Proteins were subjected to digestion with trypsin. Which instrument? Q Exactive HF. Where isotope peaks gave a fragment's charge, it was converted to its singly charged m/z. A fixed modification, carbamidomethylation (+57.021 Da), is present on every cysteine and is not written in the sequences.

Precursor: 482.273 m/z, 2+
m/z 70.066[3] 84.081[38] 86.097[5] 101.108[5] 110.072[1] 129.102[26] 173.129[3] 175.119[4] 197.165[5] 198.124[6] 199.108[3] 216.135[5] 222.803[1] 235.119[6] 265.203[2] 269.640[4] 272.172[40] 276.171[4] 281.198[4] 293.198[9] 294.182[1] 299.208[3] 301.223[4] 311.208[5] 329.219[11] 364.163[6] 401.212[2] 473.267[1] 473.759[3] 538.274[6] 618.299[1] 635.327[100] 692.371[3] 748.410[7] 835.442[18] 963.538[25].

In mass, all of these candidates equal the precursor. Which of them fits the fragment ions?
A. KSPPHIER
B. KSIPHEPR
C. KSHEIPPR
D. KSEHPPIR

B.

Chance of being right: 0.99
Peak labels: 70.07 (immonium P) | 84.08 (immonium K-NH3) | 86.10 (immonium L/I) | 101.11 (a1) | 110.07 (immonium H) | 175.12 (y1) | 198.12 (b2-H2O) | 199.11 (b2-NH3) | 216.14 (b2) | 235.12 (int(PH)) | 269.64 (y4++) | 272.17 (y2) | 301.22 (a3) | 311.21 (b3-H2O) | 329.22 (b3) | 364.16 (int(PHE)) | 401.21 (y3) | 473.27 (precursor-H2O++) | 473.76 (precursor-NH3++) | 538.27 (y4) | 618.30 (y5-NH3) | 635.33 (y5) | 692.37 (b6) | 748.41 (y6) | 835.44 (y7) | 963.54 (precursor)